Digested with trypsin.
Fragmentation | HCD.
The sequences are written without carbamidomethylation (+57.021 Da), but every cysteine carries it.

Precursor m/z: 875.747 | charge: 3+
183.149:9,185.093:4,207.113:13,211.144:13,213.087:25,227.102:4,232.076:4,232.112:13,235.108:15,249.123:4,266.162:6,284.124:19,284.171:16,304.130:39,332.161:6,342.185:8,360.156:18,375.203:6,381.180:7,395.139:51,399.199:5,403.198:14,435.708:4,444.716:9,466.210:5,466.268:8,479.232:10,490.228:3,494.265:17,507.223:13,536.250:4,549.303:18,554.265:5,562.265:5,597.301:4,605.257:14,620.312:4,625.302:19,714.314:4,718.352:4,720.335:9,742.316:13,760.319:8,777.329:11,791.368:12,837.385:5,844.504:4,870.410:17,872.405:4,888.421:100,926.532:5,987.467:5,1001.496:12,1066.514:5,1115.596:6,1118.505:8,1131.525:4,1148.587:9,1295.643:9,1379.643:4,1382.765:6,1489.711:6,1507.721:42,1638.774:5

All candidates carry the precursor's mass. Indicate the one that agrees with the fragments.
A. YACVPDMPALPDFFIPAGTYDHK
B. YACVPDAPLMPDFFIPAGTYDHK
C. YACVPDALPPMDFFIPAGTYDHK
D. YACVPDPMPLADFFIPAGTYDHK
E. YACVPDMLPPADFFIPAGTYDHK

B.

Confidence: firm
Annotation:
  183.149 int. PL-CO
  185.093 int. PD-CO
  207.113 a2
  211.144 int. PL
  213.087 int. PD
  232.076 int. AC
  235.108 b2
  266.162 y2-H2O
  284.124 int. PDA
  284.171 y2
  332.161 y5++
  342.185 int. PLM
  360.156 int. PDF
  381.180 int. PDAP
  395.139 b3
  399.199 y3
  435.708 y8-H2O++
  444.716 y8++
  490.228 int. PAGTY
  494.265 int. PDAPL
  507.223 int. PDFF
  554.265 int. PLMPD
  562.265 y4
  605.257 int. PAGTYD
  620.312 int. PDFFI
  625.302 int. PDAPLM
  720.335 y6
  777.329 b7
  791.368 y7
  870.410 y8-H2O
  888.421 y8
  987.467 b9
  1001.496 y9
  1066.514 y19++
  1118.505 b10
  1148.587 y10
  1295.643 y11
  1489.711 y13-H2O
  1507.721 y13
  1638.774 y14